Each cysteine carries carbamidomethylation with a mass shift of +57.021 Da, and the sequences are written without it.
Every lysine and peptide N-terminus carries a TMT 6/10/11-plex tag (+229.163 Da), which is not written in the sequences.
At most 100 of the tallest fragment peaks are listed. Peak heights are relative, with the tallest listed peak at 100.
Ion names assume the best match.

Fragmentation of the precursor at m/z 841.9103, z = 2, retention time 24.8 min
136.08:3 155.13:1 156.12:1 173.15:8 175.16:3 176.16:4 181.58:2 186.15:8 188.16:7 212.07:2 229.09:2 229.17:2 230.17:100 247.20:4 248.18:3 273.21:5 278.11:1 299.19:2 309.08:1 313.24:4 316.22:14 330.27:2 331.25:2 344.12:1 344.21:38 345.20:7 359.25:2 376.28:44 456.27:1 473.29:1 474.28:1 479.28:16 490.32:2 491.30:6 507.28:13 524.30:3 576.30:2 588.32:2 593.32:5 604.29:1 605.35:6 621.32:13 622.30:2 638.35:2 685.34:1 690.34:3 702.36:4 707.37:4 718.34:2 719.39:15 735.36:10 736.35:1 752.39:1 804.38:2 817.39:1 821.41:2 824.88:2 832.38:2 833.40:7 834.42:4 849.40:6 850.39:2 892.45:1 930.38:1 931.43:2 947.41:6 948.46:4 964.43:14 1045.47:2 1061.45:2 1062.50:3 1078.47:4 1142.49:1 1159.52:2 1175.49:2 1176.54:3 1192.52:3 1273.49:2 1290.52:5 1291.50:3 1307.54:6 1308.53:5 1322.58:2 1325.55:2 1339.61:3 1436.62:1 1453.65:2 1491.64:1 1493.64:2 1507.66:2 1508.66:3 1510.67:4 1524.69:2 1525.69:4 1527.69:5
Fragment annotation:
ion	m/z
whole tag	230.17
y1	376.28
b1	344.21
a2	479.28
y4	719.39
b6	964.43
a1	316.22
b2	507.28
b3	621.32
b4	735.36
prec-17^2	833.40
b6-17	947.41
y3	605.35
y2	491.30
b9	1307.54
b5	849.40
b9-17	1290.52
a3	593.32
y5	834.42
y6	948.46
a4	707.37
b7	1078.47
y4-17	702.36
y7	1062.50
y9	1339.61
imm Y	136.08
b8	1192.52
y8	1176.54
a5	821.41
y8-17	1159.52
b8-17	1175.49
y7-17	1045.47
b7-17	1061.45
y3-17	588.32
y6-17	931.43
internal NN	229.09
b4-17	718.34
y9-17	1322.58
b5-17	832.38
y1-17	359.25
y2-18	473.29
b3-17	604.29
internal YN	278.11
y2-17	474.28
y5-17	817.39
internal NND	344.12
Putative peptide: NYNNNDNNDK, confident
PTMs: only the fixed ones; Calculated monoisotopic mass: 1681.8062 Da; Precursor mass error: -0.1 ppm; Intensity explained: 74%; Bond coverage: 9 of 9; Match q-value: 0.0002; Residues the ladder does not order: none

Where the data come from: Source organism: Plasmodium falciparum 3D7. Recorded for this sample: strain: 3D7 DiCre PP7-HA:loxP; material: schizonts (saponin-lysed parasite pellet); medium: RPMI 1640 with Albumax II in human erythrocytes; extract: SMOAC phosphopeptide enrichment, basic reversed-phase fractionation; tmt channels: vehicle (DMSO) vs rapamycin-induced PP7 disruption, 5 each; fraction: fraction 4. The digestion used trypsin. These are HCD spectra acquired on Orbitrap Eclipse.